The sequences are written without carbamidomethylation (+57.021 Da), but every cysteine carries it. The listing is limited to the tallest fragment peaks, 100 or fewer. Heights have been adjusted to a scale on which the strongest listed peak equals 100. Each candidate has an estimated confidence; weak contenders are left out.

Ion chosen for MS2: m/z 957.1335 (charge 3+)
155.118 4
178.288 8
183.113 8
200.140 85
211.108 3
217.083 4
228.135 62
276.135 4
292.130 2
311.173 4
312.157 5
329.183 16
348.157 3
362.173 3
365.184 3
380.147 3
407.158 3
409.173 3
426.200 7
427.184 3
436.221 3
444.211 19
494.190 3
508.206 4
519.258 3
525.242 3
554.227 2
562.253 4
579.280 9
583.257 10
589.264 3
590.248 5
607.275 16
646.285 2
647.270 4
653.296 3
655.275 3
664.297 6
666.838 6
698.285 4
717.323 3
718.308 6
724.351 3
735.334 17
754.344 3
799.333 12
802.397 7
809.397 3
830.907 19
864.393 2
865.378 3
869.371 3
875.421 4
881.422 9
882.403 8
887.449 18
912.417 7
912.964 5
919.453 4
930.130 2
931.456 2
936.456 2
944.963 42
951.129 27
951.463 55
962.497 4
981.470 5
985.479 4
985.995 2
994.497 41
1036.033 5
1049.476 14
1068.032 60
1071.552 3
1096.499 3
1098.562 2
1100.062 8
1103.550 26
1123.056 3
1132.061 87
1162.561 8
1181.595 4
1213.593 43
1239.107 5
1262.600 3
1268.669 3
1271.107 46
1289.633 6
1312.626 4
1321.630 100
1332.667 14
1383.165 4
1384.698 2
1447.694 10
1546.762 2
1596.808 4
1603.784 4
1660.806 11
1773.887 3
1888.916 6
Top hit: NLTDYGAFVDLGGVDGLLHITDM(ox)AW(diox)K
How sure: strong, 90%
Mods: oxidation on M23 and dioxidation on W25
Molecular formula: C128H193N31O42S
Precursor mass error: +5.1 ppm
Bond coverage: 22 of 25
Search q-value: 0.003
Protein: Small ribosomal subunit protein bS1 (rpsA, P0AG69)
Location: 201-226
Fragment annotation:
* 365.184 = y2
* 436.221 = y3
* 583.257 = y4
* 292.130 = y4(2+)
* 698.285 = y5
* 799.333 = y6
* 912.417 = y7
* 1049.476 = y8
* 525.242 = y8(2+)
* 1162.561 = y9
* 1332.667 = y11
* 666.838 = y11(2+)
* 1447.694 = y12
* 724.351 = y12(2+)
* 1546.762 = y13
* 1603.784 = y14
* 802.397 = y14(2+)
* 1660.806 = y15
* 830.907 = y15(2+)
* 1773.887 = y16
* 887.449 = y16(2+)
* 1888.916 = y17
* 944.963 = y17(2+)
* 994.497 = y18(2+)
* 1068.032 = y19(2+)
* 1103.550 = y20(2+)
* 1132.061 = y21(2+)
* 1213.593 = y22(2+)
* 1271.107 = y23(2+)
* 1321.630 = y24(2+)
* 881.422 = y24(3+)
* 228.135 = b2
* 329.183 = b3
* 444.211 = b4
* 607.275 = b5
* 664.297 = b6
* 735.334 = b7
* 882.403 = b8
* 981.470 = b9
* 1096.499 = b10
* 1036.033 = b20(2+)
* 348.157 = y2-NH3
* 519.258 = y4-CH4SO
* 985.479 = y8-CH4SO
* 1098.562 = y9-CH4SO
* 1268.669 = y11-CH4SO
* 1596.808 = y15-CH4SO
* 912.964 = y17-CH4SO(2+)
* 936.456 = y17-NH3(2+)
* 962.497 = y18-CH4SO(2+)
* 1071.552 = y20-CH4SO(2+)
* 1100.062 = y21-CH4SO(2+)
* 1123.056 = y21-H2O(2+)
* 1181.595 = y22-CH4SO(2+)
* 1239.107 = y23-CH4SO(2+)
* 1262.600 = y23-NH3(2+)
* 1289.633 = y24-CH4SO(2+)
* 1312.626 = y24-H2O(2+)
* 211.108 = b2-NH3
* 311.173 = b3-H2O
* 312.157 = b3-NH3
* 426.200 = b4-H2O
* 427.184 = b4-NH3
* 589.264 = b5-H2O
* 590.248 = b5-NH3
* 646.285 = b6-H2O
* 647.270 = b6-NH3
* 717.323 = b7-H2O
* 718.308 = b7-NH3
* 864.393 = b8-H2O
* 865.378 = b8-NH3
* 200.140 = a2
* 579.280 = a5
* 951.129 = prec-H2O(3+)
* 951.463 = prec-NH3(3+)
* 217.083 = internal-TD
* 276.135 = internal-GAF
* 362.173 = internal-FVD
* 380.147 = internal-TDY
* 407.158 = internal-DYGA

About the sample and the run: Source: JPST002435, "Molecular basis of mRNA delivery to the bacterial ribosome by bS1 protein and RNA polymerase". The material is from Escherichia coli. Sample details: fraction: peptide SEC fraction 7. Peptides were produced with trypsin as the protease. Precursors were fragmented using HCD; instrument: Orbitrap Fusion Lumos.